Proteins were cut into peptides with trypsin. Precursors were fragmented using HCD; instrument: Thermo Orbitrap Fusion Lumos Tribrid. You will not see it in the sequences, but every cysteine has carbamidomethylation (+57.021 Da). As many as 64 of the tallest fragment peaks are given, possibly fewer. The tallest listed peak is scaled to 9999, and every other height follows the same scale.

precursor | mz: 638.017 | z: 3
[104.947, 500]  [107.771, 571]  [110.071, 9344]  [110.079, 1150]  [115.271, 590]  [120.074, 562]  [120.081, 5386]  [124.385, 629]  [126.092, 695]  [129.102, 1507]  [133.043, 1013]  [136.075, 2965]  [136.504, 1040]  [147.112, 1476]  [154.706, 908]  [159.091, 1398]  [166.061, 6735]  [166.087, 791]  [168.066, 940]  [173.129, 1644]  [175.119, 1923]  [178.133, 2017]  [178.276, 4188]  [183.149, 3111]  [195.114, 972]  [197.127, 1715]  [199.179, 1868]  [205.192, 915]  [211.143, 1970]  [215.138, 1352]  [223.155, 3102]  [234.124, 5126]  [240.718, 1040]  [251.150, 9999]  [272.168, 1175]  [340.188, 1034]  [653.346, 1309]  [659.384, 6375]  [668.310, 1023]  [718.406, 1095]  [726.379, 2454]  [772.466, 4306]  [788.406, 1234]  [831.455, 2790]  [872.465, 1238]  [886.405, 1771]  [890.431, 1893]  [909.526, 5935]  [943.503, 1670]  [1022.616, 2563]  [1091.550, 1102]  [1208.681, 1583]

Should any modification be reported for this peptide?
Negative.

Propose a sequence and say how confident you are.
{"IHPLENGEIHISLINGR": 0.99}

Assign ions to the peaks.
{"y1+": 175.12, "y6+": 659.38, "y7+": 772.47, "y8+": 909.53, "y9+": 1022.62, "y11+": 1208.68, "y13++": 726.38, "y15++": 831.46, "b2+": 251.15, "b8+": 890.43, "y12-NH3++": 653.35, "a2+": 223.16, "int. PL-CO": 183.15, "int. PL": 211.14, "int. PLE": 340.19, "Imm-H": 110.07}

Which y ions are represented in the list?
y1, y6, y7, y8, y9, y11, y13 and y15.

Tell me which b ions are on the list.
b2 and b8.

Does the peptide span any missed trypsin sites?
The peptide contains none.